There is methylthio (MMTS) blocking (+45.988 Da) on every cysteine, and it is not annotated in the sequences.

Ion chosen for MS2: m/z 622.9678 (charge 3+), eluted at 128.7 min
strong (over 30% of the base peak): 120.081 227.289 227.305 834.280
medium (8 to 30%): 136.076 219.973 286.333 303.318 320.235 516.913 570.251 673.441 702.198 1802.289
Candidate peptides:
1. IHPLVIFNVCDCFVR - low
Measured neutral mass: 1865.882 Da
Peak labels:
imm(F): 120.08
y6: 834.28
b6: 673.44
y4: 570.25

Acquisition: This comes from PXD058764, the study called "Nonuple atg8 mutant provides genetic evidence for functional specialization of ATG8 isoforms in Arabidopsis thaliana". Sample from Arabidopsis thaliana. Sample details: strain: Col-0; material: seedlings, 7-day-old; extract: streptavidin pull-down of biotinylated proteins, on-bead trypsin digest. Digestion: trypsin. Setup: Orbitrap Exploris 480, HCD.